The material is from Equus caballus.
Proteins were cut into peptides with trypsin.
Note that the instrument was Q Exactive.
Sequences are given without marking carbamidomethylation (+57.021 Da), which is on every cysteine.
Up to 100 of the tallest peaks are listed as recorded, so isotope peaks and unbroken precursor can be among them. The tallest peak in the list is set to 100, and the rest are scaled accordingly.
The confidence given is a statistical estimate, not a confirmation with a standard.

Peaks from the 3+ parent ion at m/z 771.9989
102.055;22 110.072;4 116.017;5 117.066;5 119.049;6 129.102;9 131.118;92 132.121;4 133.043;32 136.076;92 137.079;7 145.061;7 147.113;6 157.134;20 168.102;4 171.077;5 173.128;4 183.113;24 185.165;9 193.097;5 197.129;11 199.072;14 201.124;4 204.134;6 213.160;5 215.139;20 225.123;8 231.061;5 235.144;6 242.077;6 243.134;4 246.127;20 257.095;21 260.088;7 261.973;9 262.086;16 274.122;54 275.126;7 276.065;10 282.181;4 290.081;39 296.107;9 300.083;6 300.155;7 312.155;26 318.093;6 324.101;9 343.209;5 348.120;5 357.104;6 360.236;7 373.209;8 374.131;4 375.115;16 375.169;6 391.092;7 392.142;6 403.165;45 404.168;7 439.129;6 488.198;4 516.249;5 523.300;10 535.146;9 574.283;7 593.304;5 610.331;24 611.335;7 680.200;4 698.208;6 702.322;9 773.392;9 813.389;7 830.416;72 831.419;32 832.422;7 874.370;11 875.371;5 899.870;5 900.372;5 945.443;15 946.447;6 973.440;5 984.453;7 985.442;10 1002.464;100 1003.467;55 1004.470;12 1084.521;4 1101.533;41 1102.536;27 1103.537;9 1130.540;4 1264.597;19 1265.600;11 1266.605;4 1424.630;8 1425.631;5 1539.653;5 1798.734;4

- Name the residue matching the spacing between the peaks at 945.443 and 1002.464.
  They sit 57.021 apart, and that matches glycine (G) (residue mass 57.021).

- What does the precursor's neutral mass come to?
  Computed: 2312.975 Da. Method: (m/z − 1.00728) × 3.

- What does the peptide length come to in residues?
  20 residues in total.

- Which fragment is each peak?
  y1 147.113; y2 204.134; y3 360.236; y4 523.300; y5 610.331; y7 830.416; y8 945.443; y9 1002.464; y10 1101.533; y11 1264.597; y12 1424.630; y13 1539.653; y16 1798.734; y16^2 899.870; b2 274.122; b3 403.165; b4 516.249; y1-18 129.102; y3-17 343.209; y5-17 593.304; y7-17 813.389; y9-18 984.453; y9-17 985.442; a2 246.127; a3 375.169; internal GS-28 117.066; internal GS 145.061; internal EI-28 215.139; internal EI-18 225.123; internal DD 231.061; internal GSD-18 242.077; internal EI 243.134; internal GSD 260.088; internal CE-28 262.086; internal DC 276.065; internal CE 290.081; internal CY-28 296.107; internal SDD-18 300.083; internal EIG 300.155; internal SDD 318.093; internal CY 324.101; internal GSDD 375.115; internal DDC 391.092; internal DCY 439.129; imm. E 102.055; imm. C(cam) 133.043; imm. Y 136.076; imm. Y+i 137.079; b2+i 275.126; b3+i 404.168; y5+i 611.335; y7+i 831.419; y7+2i 832.422; y16^2+i 900.372; y8+i 946.447; y9+i 1003.467; y9+2i 1004.470; y10+i 1102.536; y10+2i 1103.537; y11+i 1265.600; y11+2i 1266.605; y12+i 1425.631

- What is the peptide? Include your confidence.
  LCEIGSDDCYVGDGYSYRGK (99%)

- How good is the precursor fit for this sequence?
  The calculated m/z comes out at 771.9965, for an error of +3.1 ppm.

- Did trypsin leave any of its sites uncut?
  It contains 1, located after R18.